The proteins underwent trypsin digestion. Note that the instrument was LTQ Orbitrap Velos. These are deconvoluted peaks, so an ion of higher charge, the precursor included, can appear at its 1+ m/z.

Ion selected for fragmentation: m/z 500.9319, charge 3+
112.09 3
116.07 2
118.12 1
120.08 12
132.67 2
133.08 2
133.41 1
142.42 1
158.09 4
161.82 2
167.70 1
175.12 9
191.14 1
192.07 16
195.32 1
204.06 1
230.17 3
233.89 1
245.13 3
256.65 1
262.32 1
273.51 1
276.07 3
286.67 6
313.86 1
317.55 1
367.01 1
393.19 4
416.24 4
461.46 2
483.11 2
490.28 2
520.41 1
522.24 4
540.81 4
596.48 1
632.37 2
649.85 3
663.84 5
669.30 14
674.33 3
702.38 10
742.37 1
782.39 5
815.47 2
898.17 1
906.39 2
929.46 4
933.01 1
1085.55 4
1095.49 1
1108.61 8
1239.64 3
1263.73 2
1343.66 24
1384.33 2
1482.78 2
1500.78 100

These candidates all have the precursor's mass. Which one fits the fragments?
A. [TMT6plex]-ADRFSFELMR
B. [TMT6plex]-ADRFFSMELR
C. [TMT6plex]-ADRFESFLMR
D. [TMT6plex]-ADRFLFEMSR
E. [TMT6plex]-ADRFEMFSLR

D fits best.

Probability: 99%
Peak annotations: 112.09 -> R-NH3 immonium, 120.08 -> F immonium, 158.09 -> y1-NH3, 175.12 -> y1, 230.17 -> whole tag, 245.13 -> y2-NH3, 286.67 -> b3++, 393.19 -> y3, 416.24 -> b2, 490.28 -> b6++, 522.24 -> y4, 663.84 -> b9++, 669.30 -> y5, 702.38 -> b4-NH3, 782.39 -> y6, 815.47 -> b5-NH3, 929.46 -> y7, 1085.55 -> y8, 1108.61 -> b7, 1239.64 -> b8, 1500.78 -> precursor